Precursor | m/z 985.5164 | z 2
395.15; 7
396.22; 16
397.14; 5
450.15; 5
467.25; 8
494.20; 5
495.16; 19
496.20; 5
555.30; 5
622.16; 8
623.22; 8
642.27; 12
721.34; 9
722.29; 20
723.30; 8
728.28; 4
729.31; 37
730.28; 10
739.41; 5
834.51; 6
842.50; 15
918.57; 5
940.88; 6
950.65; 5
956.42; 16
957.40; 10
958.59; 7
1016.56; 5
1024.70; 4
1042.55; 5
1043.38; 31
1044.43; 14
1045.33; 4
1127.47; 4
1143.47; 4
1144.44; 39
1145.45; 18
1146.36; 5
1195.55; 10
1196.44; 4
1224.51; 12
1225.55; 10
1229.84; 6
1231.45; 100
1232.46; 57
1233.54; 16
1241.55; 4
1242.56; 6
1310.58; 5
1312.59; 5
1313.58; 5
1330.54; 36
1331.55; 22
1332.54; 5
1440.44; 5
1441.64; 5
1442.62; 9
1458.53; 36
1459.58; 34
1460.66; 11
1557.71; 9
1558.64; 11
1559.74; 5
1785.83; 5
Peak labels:
1231.45,y12
1232.46,y12 13C
1144.44,y11
729.31,y7
1330.54,y13
1458.53,y14
1459.58,y14 13C
1043.38,y10
1331.55,y13 13C
722.29,b7-NH3
495.16,b5-NH3
1145.45,y11 13C
956.42,y9
842.50,y8
1044.43,y10 13C
1224.51,b12-NH3
642.27,y6
957.40,y9 13C
730.28,y7 13C
1225.55,b12-NH3 13C
1557.71,y15
721.34,b7-H2O
723.30,b7-NH3 13C
622.16,b6-H2O
395.15,b4-H2O
1313.58,y13-NH3
739.41,b7
1312.59,y13-H2O
1441.64,y14-NH3
494.20,b5-H2O
1310.58,b13-H2O
1785.83,b18
496.20,b5-NH3 13C
555.30,y5
1241.55,b12
1127.47,y11-NH3
Proposed peptide: QGVQVQVSTSNISSLEGAR[+10.0083]
Probability: 0.99
Not ruled out: none found
Formula: C74[13C]6H138N22[15N]4O31 | Monoisotopic mass: 1969.0104 Da | Cleavages seen: 12 of 18 | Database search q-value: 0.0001 | Source protein: Fatty acid synthase (FASN, P49327) | Protein's organism: Homo sapiens | Neutral mass: 1969.018 Da | Order not fixed by the main ion series: Q1-Q4, L15-A18

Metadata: Sample species: Homo sapiens. Recorded for this sample: strain: RPE-1; material: cell lysate; extract: GFP nanotrap immunoprecipitation; silac channels: GFP (light), GFP-SNX3 (medium), GFP-SNX12 (heavy). The protease used was trypsin. Acquisition: CID on LTQ Orbitrap Velos. Expect fragment mass errors of up to 0.5 m/z.